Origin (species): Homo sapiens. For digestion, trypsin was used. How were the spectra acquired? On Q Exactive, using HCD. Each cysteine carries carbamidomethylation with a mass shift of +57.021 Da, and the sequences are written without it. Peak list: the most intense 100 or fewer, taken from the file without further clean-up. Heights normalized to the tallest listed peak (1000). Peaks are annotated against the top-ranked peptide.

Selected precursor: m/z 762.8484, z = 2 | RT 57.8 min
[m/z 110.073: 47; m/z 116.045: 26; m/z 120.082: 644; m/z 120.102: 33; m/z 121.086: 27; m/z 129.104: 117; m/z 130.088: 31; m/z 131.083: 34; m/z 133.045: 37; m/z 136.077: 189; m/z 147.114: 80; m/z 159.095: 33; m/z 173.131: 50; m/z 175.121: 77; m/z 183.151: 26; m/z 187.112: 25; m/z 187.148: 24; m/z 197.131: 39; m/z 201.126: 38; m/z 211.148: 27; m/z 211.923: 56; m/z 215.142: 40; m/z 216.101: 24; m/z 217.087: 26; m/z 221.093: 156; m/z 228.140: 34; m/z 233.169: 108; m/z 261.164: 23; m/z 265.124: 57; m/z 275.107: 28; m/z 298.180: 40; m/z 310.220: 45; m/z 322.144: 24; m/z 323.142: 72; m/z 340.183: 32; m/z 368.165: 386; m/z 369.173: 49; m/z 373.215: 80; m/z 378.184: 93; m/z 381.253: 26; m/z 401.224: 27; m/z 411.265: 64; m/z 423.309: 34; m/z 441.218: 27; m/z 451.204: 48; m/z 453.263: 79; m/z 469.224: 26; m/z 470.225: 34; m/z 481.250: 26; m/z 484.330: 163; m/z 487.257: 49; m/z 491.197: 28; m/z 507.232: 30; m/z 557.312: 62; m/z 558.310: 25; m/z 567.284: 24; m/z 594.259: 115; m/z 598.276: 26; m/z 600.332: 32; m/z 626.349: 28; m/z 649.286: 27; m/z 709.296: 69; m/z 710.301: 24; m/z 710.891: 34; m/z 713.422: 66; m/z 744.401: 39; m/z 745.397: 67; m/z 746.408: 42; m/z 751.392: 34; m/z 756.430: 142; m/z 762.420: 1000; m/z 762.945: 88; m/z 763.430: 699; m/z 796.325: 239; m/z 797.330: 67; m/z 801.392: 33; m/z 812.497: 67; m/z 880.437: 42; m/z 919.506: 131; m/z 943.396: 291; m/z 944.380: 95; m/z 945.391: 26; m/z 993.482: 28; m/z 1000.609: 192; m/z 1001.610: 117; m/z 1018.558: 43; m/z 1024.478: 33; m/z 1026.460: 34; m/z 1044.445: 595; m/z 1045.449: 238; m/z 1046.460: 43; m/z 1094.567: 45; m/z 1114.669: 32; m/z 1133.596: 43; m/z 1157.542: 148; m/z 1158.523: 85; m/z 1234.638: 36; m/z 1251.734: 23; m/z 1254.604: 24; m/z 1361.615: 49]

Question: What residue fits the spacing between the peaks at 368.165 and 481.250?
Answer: Observed 113.085, residue mass 113.084, matched to leucine or isoleucine (L/I).

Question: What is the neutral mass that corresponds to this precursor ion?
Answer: Result 1523.682 Da; calc: (m/z − 1.00728) × 2.

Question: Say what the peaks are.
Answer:
120.082,imm(F)
121.086,imm(F) isotope
129.104,y1-H2O+
130.088,y1-NH3+
133.045,imm(C(cam))
136.077,imm(Y)
147.114,y1+
187.148,int IT-CO
197.131,int IT-H2O
201.126,y2-NH3+
215.142,int IT
221.093,b2+
233.169,int FI-CO
261.164,int FI
368.165,b3+
378.184,y3+
481.250,b4+
507.232,y4+
594.259,y5+
709.296,y6+
710.301,y6+ isotope
796.325,y7+
797.330,y7+ isotope
943.396,y8+
1044.445,y9+
1045.449,y9+ isotope
1046.460,y9+ 2nd isotope
1157.542,y10+
1361.615,y12+

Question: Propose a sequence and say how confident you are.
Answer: YGFITFSDSECAK [almost certain]